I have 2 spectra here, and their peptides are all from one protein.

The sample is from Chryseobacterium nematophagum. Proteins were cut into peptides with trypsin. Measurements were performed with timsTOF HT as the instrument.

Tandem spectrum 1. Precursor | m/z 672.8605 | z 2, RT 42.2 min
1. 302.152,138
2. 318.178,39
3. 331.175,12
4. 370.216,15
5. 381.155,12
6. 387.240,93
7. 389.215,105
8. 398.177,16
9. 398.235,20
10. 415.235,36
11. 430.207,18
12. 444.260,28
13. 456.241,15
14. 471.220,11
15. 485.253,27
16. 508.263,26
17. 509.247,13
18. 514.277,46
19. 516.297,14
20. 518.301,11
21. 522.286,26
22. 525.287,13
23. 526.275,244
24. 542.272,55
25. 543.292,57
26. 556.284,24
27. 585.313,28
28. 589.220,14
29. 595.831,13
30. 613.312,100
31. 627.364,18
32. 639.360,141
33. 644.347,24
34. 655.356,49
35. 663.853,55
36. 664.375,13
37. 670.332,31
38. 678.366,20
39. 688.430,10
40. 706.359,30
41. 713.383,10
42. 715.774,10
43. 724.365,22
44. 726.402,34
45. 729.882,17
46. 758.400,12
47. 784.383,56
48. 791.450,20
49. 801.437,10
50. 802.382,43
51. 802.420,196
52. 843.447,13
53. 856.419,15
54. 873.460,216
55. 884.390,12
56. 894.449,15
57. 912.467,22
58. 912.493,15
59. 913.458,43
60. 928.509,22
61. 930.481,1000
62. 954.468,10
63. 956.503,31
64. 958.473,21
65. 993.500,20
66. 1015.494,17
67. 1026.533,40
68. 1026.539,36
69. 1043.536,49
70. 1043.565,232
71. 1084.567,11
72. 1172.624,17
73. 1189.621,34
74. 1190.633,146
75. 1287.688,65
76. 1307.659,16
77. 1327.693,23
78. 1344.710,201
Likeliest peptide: GPFLGAYIHAGNK [0.99]
Ion assignments:
- b3, 302.15
- y3, 318.18
- a4, 387.24
- y4, 389.22
- b4, 415.24
- int AYIH, 485.25
- y5-NH3, 509.25
- b10 2+, 514.28
- y10 2+, 522.29
- b6-H2O, 525.29
- y5, 526.28
- b6, 543.29
- y6, 639.36
- y12 2+, 644.35
- precursor-H2O 2+, 663.85
- a7, 678.37
- b7, 706.36
- b8-H2O, 801.44
- y7, 802.42
- y8, 873.46
- y9-NH3, 913.46
- a9, 928.51
- y9, 930.48
- b9, 956.50
- y10-NH3, 1026.54
- y10, 1043.57
- b11, 1084.57
- y11, 1190.63
- y12, 1287.69
- precursor, 1344.71

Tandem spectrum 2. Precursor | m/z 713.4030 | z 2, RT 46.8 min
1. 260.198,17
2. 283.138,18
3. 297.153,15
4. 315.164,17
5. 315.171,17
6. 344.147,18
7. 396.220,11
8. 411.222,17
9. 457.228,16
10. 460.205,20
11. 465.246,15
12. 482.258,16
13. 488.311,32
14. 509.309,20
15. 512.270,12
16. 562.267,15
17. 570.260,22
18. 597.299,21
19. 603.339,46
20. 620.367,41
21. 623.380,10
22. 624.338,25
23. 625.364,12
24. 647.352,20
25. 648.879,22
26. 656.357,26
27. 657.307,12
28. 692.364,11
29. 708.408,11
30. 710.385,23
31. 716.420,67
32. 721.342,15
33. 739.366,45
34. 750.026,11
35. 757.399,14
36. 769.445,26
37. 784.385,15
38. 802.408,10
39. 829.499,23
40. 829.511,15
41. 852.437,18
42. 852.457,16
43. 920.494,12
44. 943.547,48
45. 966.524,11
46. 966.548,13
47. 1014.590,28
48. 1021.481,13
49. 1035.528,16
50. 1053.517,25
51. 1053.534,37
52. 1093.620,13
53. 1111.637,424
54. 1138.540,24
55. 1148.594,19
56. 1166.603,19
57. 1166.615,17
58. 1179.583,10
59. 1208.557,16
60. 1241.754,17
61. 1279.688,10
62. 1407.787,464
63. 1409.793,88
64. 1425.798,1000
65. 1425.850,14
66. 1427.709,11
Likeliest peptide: EGKPANIIDN[Deamidated]ILK [0.99]
Ion assignments:
- y2, 260.20
- int PAN, 283.14
- b3-H2O, 297.15
- b3, 315.16
- int IDN[Deamidated], 344.15
- int IIDN[Deamidated], 457.23
- b5-H2O, 465.25
- y4, 488.31
- int PANII, 509.31
- b6, 597.30
- y5, 603.34
- y11 2+, 620.37
- int PANIID, 624.34
- y12 2+, 648.88
- b7-H2O, 692.36
- b7, 710.39
- y6, 716.42
- y7, 829.50
- b9-H2O, 920.49
- y8, 943.55
- y9, 1014.59
- b10-H2O, 1035.53
- b10, 1053.52
- y10-H2O, 1093.62
- y10, 1111.64
- b11-H2O, 1148.59
- b11, 1166.60
- b12, 1279.69
- precursor, 1425.80

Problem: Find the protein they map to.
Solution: Elongation factor Ts (tsf, A0A3M7L7Q4).

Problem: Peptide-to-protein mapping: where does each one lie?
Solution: GPFLGAYIHAGNK (146-158), EGKPANIIDNILK (215-227).

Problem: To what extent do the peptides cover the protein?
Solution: 10% of the protein: 26 of 273 residues.